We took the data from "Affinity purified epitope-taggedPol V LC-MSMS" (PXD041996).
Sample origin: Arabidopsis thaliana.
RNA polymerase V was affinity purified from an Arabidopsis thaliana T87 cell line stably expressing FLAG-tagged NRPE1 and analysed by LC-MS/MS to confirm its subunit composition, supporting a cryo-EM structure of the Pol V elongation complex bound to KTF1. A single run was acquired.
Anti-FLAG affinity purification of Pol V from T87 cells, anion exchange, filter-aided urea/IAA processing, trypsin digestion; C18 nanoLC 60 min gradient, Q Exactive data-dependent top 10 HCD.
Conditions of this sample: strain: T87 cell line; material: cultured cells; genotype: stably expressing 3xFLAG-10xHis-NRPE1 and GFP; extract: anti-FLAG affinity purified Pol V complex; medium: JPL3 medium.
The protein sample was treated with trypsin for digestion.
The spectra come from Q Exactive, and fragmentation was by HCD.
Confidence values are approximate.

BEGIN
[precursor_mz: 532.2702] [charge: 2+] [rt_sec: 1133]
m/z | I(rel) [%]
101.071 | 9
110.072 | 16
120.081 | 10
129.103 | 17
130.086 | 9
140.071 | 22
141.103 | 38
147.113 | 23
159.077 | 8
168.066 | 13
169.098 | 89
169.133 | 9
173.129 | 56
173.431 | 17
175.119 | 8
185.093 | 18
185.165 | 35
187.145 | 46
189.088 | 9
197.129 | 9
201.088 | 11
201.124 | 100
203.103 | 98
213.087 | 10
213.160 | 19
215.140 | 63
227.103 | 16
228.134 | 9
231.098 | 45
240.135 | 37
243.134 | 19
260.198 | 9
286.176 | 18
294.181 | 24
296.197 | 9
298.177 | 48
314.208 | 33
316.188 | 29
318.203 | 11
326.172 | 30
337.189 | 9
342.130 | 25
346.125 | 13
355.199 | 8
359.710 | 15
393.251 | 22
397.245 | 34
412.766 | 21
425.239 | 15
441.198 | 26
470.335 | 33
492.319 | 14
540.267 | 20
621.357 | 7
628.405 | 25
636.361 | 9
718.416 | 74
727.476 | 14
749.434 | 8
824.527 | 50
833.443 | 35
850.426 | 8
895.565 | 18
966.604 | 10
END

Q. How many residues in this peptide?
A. The peptide is 9 residues long.

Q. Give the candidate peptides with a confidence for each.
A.
1) TEDPEVVFK (prob. 99%)

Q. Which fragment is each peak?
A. {"147.113": "y1", "294.181": "y2", "393.251": "y3", "492.319": "y4", "621.357": "y5", "718.416": "y6", "359.710": "y6²⁺", "833.443": "y7", "231.098": "b2", "346.125": "b3", "129.103": "y1-H2O", "130.086": "y1-NH3", "213.087": "b2-H2O", "203.103": "a2", "326.172": "internal PEV", "342.130": "internal EDP", "425.239": "internal PEVV", "441.198": "internal DPEV", "120.081": "imm(F)"}

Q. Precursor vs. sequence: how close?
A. The m/z calculates to 532.2689, so the error is +2.4 ppm.

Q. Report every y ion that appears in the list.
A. y1, y2, y3, y4, y5, y6 and y7.